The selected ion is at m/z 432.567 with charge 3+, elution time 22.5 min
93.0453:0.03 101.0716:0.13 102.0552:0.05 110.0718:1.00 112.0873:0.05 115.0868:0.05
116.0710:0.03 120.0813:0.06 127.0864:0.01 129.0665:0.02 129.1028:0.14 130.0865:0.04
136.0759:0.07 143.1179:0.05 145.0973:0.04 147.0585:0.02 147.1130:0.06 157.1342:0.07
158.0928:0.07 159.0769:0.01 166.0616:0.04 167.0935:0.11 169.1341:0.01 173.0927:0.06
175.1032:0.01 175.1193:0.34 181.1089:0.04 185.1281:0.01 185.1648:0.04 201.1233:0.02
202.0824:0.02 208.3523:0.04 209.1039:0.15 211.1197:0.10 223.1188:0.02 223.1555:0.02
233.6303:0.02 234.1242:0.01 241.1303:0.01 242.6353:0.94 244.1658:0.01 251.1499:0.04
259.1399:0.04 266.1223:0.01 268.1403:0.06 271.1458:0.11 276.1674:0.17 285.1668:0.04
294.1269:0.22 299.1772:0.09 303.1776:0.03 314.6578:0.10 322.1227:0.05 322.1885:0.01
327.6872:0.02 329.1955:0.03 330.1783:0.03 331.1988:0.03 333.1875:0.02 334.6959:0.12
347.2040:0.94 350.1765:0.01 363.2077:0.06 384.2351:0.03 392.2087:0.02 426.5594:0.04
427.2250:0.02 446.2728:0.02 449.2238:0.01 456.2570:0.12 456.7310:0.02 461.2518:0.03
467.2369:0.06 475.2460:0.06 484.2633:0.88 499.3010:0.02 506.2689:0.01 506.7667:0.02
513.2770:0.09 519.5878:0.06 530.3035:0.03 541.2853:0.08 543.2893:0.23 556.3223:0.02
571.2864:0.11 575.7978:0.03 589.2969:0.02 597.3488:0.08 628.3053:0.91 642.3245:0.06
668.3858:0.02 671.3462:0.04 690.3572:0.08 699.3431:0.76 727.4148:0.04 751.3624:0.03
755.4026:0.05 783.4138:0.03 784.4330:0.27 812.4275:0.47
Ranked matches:
* AAQASGAVVHGATR 55%
* AAQASGAVVGHATR 20%
The peaks leave doubt about the order of one residue pair.
Measured neutral mass: 1294.679 Da
Peak labels (best match): y1 at 175.1193; y2 at 276.1674; y3 at 347.2040; y5 at 541.2853; y5²⁺ at 271.1458; y11²⁺ at 513.2770; b9 at 755.4026; b11²⁺ at 475.2460; y1-NH3 at 158.0928; y2-NH3 at 259.1399; y3-H2O at 329.1955; y3-NH3 at 330.1783; a2 at 115.0868; a9 at 727.4148; precursor-H2O³⁺ at 426.5594; imm Q at 101.0716; imm H at 110.0718; imm R-NH3 at 112.0873

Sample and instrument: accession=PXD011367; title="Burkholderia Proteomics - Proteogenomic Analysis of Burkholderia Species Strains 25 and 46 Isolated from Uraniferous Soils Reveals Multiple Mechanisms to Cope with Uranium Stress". Organism(s): Burkholderia sp. H5.7(2011). Proteins were proteolysed with trypsin. Which instrument? Q Exactive.